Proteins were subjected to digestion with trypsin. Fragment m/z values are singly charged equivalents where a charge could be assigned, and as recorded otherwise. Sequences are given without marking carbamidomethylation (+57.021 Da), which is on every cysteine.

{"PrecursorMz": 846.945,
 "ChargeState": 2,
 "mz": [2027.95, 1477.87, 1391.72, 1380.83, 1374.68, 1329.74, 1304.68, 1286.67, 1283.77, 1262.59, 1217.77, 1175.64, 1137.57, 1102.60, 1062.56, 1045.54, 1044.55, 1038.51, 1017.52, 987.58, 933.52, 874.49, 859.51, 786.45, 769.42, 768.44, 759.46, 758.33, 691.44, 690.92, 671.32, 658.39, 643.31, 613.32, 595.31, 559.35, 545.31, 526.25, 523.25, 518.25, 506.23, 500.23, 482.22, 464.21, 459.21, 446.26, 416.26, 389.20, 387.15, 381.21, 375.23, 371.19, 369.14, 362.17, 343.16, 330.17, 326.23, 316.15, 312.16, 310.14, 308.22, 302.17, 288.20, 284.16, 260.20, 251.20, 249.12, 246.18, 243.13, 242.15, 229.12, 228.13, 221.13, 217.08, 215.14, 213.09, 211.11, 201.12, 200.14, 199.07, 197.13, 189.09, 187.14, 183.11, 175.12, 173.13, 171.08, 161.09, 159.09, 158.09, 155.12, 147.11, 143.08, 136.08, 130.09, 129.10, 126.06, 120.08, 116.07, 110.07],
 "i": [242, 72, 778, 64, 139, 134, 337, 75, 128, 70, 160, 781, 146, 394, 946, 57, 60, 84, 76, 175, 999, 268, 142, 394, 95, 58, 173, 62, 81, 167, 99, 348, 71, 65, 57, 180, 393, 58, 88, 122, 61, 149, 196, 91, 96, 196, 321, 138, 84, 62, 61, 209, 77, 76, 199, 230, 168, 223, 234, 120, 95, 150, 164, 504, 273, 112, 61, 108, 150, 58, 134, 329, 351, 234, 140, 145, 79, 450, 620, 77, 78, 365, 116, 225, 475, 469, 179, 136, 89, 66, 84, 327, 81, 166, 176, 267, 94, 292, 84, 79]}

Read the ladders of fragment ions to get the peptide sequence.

For the precursor at m/z 846.945 in charge state 2+, the neutral mass is 1691.875 Da.

Series: y; read from: C-terminus; start: water plus a proton (19.018):
y1 175.12: +156.10 = R
y2 288.20: +113.08 = L/I
y3 416.26: +128.06 = Q
y4 545.31: +129.05 = E
y5 658.39: +113.08 = L/I
y6 786.45: +128.06 = Q
y7 933.52: +147.07 = F
y8 1062.56: +129.04 = E
y9 1175.64: +113.08 = L/I
y10 1304.68: +129.04 = E
y11 1391.72: +87.04 = S
The last y ion falls 301.16 short of MH+, which corresponds to an unread stretch

b fragments, read from the N-terminus, starting with one proton (1.007):
b2 189.09: +188.08 = a mass that would fit S + T
b3 302.17: +113.08 = L/I
b4 389.20: +87.03 = S

Result: [188.08]LSELEFQLEQLR, incomplete where a mass is shown. Leu and Ile weigh the same, so both are written L.

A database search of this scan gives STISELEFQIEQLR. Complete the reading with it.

188.08 Da is ST, whose residues add up to 188.080.
Calculated mass 1691.873 Da; observed 1691.875 Da.

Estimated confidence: near certain
Interpreted peaks: 175.12 [y1] | 288.20 [y2] | 416.26 [y3] | 545.31 [y4] | 658.39 [y5] | 786.45 [y6] | 933.52 [y7] | 1062.56 [y8] | 1175.64 [y9] | 1304.68 [y10] | 1391.72 [y11] | 189.09 [b2] | 302.17 [b3] | 389.20 [b4] | 158.09 [y1-NH3] | 768.44 [y6-H2O] | 769.42 [y6-NH3] | 1044.55 [y8-H2O] | 1045.54 [y8-NH3] | 1286.67 [y10-H2O] | 1374.68 [y11-NH3] | 171.08 [b2-H2O] | 284.16 [b3-H2O] | 371.19 [b4-H2O] | 500.23 [b5-H2O] | 613.32 [b6-H2O] | 161.09 [a2] | 173.13 [int. IS-CO] | 183.11 [int. IS-H2O] | 187.14 [int. TI-CO] | 197.13 [int. TI-H2O] | 199.07 [int. SE-H2O] | 201.12 [int. IS] | 215.14 [int. TI] | 217.08 [int. SE] | 242.15 [int. QI] | 243.13 [int. EL] | 312.16 [int. ISE-H2O] | 330.17 [int. ISE] | 459.21 [int. SELE] | 120.08 [immonium F]